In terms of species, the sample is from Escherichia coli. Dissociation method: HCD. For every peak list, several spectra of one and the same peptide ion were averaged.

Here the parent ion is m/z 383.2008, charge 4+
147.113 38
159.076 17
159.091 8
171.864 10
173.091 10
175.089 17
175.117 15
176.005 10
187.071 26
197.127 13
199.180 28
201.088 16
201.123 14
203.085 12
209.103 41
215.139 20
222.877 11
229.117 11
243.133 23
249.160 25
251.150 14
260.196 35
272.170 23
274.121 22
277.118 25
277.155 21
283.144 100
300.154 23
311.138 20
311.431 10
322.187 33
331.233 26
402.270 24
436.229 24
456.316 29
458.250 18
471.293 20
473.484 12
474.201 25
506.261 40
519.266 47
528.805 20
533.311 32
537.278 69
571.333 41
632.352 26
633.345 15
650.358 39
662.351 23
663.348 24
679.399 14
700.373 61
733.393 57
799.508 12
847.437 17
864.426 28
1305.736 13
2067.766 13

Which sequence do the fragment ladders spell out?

The precursor has m/z 383.2008 and charge 4+, which gives a neutral mass of 1528.774 Da.

y series, C-terminal residue first, counted from water plus a proton (19.018):
y1 147.113: +128.095 = K
y2 260.196: +113.083 = L/I
y3 331.233: +71.037 = A
y4 402.270: +71.037 = A
y5 533.311: +131.041 = M
y6 662.351: +129.040 = E
y7 733.393: +71.042 = A
What is left from the last y ion to MH+: 796.39 = an unassigned stretch

We read the b series from the N-terminus, starting from a proton (1.007):
b2 209.103: +208.096 = a gap, perhaps A + H
b3 322.187: +113.084 = L/I
b4 436.229: +114.042 = N
b5 537.278: +101.049 = T
b6 650.358: +113.080 = L/I

Joining the ladders at b 650.358 and y 733.393: 147.04 = M(+15.99)

Partial sequence: [208.096]LNTLM[Oxidation]AEMAALK. L is written for L/I.

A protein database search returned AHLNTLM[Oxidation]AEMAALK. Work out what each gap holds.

AH accounts for the 208.096 gap (calc. 208.096).
The peptide's calculated mass is 1528.774 Da.

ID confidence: confident
Peak identities: 147.113 y1, 209.103 b2, 260.196 y2, 274.121 MAA internal, 322.187 b3, 331.233 y3, 402.270 y4, 436.229 b4, 519.266 b5-H2O, 533.311 y5, 537.278 b5, 632.352 b6-H2O, 633.345 b6-H2O iso1, 650.358 b6, 662.351 y6, 733.393 y7